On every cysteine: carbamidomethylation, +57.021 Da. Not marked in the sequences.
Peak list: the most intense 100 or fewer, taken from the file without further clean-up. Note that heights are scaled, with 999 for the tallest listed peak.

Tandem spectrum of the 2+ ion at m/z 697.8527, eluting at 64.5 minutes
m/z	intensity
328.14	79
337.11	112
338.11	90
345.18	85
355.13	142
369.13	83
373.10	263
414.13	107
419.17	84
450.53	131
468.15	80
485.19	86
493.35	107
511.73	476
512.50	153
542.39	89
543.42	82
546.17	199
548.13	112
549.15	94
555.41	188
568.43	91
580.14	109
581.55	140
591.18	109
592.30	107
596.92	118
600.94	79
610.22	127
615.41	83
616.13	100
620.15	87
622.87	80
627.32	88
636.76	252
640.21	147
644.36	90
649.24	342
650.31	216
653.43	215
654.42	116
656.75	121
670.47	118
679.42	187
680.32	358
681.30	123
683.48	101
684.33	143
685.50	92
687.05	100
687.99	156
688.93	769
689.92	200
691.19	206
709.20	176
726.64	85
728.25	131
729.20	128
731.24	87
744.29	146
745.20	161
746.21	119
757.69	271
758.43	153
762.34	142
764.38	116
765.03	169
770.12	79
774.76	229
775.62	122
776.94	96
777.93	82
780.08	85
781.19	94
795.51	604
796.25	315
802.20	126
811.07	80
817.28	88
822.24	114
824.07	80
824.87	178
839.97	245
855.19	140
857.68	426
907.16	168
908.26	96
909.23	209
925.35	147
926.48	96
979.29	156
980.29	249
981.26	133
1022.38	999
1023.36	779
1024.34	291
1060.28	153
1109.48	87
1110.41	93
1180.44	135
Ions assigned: 419.17 [y3]; 548.13 [y4]; 649.24 [y5]; 762.34 [y6]; 925.35 [y7]; 1022.38 [y8]; 511.73 [y8(2+)]; 1109.48 [y9]; 1180.44 [y10]; 373.10 [b4]; 355.13 [b4-H2O]; 728.25 [b7-H2O]; 345.18 [a4]; 688.93 [prec-H2O(2+)]; 926.48 [y7 isotope]; 1023.36 [y8 isotope]
Likeliest peptide: VDASPYLTELMR (99%)
PTMs: none
Calculated mass: 1393.6912 Da
Matched intensity: 28%
Residues the ladder does not order: V1-D2, L10-R12

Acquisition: Proteolytic enzyme: trypsin. Which fragmentation method? CID. Fragment masses are of low resolution, good to about 0.5 m/z.